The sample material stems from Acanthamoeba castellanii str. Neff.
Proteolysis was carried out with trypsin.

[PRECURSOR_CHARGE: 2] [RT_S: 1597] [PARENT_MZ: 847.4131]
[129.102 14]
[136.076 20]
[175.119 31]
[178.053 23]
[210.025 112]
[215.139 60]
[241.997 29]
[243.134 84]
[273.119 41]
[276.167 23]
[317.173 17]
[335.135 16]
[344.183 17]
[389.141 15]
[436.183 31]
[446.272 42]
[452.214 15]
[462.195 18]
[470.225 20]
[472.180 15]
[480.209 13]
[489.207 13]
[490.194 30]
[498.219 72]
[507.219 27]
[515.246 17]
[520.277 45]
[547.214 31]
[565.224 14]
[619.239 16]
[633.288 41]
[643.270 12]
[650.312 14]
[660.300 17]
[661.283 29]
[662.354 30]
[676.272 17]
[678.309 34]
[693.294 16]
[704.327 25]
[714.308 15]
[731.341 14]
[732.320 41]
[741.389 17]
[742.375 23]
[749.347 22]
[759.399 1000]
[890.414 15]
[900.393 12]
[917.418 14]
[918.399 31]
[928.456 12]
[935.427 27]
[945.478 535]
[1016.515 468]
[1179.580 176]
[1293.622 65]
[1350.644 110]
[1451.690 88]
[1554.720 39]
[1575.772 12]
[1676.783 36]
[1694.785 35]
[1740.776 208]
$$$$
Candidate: LETGNYAWPSEAVTR 99%
Precursor error: +0.5 ppm; Taxon: Acanthamoeba castellanii; Neutral mass: 1692.812 Da
What each peak is: 136.076 (Y immonium), 175.119 (y1), 215.139 (a2), 243.134 (b2), 273.119 (internal-TGN), 276.167 (y2), 335.135 (internal-GNY), 344.183 (b3), 436.183 (internal-TGNY), 446.272 (y4), 498.219 (b5-NH3), 515.246 (b5), 650.312 (a6), 660.300 (b6-H2O), 661.283 (b6-NH3), 678.309 (b6), 731.341 (b7-H2O), 732.320 (b7-NH3), 741.389 (y7-H2O), 742.375 (y7-NH3), 749.347 (b7), 759.399 (y7), 917.418 (b8-H2O), 918.399 (b8-NH3), 928.456 (y8-NH3), 935.427 (b8), 945.478 (y8), 1016.515 (y9), 1179.580 (y10), 1293.622 (y11), 1350.644 (y12), 1451.690 (y13)